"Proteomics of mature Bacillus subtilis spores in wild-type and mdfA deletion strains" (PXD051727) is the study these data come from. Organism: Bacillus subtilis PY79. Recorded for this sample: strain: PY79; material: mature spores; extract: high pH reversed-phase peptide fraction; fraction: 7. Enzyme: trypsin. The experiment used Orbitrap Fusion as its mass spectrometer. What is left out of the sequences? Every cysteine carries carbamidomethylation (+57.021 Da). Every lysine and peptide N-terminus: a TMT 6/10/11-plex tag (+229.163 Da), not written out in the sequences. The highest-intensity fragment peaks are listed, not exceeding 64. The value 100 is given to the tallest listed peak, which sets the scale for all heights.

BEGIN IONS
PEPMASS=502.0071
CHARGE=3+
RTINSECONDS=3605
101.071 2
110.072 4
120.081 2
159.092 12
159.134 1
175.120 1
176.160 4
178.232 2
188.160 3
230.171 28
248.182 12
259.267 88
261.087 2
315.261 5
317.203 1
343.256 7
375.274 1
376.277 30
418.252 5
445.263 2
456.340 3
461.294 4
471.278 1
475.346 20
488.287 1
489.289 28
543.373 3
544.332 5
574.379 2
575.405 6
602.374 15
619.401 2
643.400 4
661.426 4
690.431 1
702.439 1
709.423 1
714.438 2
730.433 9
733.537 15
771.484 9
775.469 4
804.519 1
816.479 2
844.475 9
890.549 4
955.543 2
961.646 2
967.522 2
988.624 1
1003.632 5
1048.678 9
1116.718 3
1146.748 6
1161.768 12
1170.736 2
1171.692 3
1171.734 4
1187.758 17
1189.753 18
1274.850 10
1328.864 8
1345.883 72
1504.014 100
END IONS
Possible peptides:
* LLSLDKK (prob. 90%)
Modified residues: only the fixed ones
Intensity explained: 35%
Protein match: Ribosomal large subunit pseudouridine synthase B (rluB, P35159)
Observed mass: 1502.999 Da
What each peak is:
cleaved tag	230.171
a1+	315.261
b1+	343.256
y1+	376.277
b2+	456.340
b3+	543.373
y2+	733.537
b5+	771.484
y4+	961.646
y5+	1048.678
y6+	1161.768
precursor+	1504.014
Likely also present: STAIQNWVK, 3+, precursor 502.30. Ions: b2+ 418.252, y2+ 475.346, b3+ 489.289, b4+ 602.374, y3+ 661.426, b5+ 730.433, y4+ 775.469, b6+ 844.475